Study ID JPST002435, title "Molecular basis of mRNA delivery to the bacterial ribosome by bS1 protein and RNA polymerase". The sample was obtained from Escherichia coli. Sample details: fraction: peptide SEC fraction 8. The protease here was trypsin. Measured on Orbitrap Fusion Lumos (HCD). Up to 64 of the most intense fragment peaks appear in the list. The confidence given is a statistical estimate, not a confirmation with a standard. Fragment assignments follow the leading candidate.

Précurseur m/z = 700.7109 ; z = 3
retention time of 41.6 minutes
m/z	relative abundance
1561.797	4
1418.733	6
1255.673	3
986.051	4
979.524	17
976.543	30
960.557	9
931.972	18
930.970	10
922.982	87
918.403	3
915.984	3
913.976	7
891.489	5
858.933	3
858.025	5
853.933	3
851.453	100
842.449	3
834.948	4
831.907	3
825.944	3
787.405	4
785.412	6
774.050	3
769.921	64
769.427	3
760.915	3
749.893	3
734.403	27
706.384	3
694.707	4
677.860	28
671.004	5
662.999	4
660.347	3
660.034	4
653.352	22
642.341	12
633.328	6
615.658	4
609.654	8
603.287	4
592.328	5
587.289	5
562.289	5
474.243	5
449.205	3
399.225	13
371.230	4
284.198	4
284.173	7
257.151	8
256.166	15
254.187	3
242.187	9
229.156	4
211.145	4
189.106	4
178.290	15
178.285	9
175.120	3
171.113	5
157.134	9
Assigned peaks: 284.173 = y2 +HK, 642.341 = y11^2, 677.860 = y12^2 +A, 734.403 = y13^2 +I, 769.921 = y14^2 +A, 851.453 = y15^2 +Y, 922.982 = y16^2 +E(me), 615.658 = y16^3, 979.524 = y17^2 +I, 653.352 = y17^3, 256.166 = b3 +AAI, 399.225 = b4 +E(me), 562.289 = b5 +Y, 633.328 = b6 +A, 760.915 = y14-H2O^2, 842.449 = y15-H2O^2, 913.976 = y16-H2O^2, 371.230 = a4, 694.707 = parent-H2O^3, 229.156 = internal-IE(me)-CO, 257.151 = internal-IE(me)
First choice: AAIE(me)YAIANDRDSVTLVHK, toss-up, 40%